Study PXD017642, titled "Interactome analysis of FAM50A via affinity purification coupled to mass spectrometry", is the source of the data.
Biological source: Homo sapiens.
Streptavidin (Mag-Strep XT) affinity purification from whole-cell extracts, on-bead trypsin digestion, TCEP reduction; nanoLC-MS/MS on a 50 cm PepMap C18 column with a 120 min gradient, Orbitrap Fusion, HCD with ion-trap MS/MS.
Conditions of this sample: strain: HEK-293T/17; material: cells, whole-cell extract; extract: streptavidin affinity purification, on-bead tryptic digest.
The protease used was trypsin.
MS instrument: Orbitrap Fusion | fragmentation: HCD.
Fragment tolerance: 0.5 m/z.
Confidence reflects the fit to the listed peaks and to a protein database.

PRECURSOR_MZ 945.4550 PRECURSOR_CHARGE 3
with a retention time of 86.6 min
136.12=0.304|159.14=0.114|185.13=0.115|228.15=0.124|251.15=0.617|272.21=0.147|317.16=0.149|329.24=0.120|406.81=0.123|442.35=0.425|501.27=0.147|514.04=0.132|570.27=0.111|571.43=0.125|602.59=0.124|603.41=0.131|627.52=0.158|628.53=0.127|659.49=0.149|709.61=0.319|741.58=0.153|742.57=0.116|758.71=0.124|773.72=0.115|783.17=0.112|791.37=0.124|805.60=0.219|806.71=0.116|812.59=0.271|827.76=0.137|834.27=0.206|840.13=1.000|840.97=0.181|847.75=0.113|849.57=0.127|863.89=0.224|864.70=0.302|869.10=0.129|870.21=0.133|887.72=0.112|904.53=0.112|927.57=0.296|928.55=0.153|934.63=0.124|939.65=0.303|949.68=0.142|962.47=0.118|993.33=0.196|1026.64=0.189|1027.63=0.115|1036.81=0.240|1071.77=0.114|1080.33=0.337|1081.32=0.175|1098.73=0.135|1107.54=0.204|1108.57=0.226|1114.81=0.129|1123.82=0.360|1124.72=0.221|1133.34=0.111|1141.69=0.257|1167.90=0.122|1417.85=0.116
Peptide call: GSGDPSSSSSSGNPLVYLDVDANGKPLGR picked at isotope +1
Certainty: 45%
Runners-up: GSGDPSSSSSSGN[+0.9840]PLVYLDVDANGKPLGR 30%
Assigned peaks (first sequence):
840.13 y25+++
251.15 b6++
442.35 y4+
1123.82 y22++
1080.33 y21++
136.12 Y immonium
927.57 y9+
812.59 y8+
1141.69 y11+
1036.81 y20++
1107.54 b13+
993.33 y19++ or b12+
1026.64 y10+
627.52 y6+
741.58 y7+
928.55 y9+ iso1
659.49 b15++
317.16 b4+
501.27 b6+
949.68 y18++
514.04 y10++
1114.81 y22-H2O++
571.43 y11++
406.81 y8++
1417.85 y13+
1027.63 y10+ iso1
904.53 b19++
570.27 b7-H2O+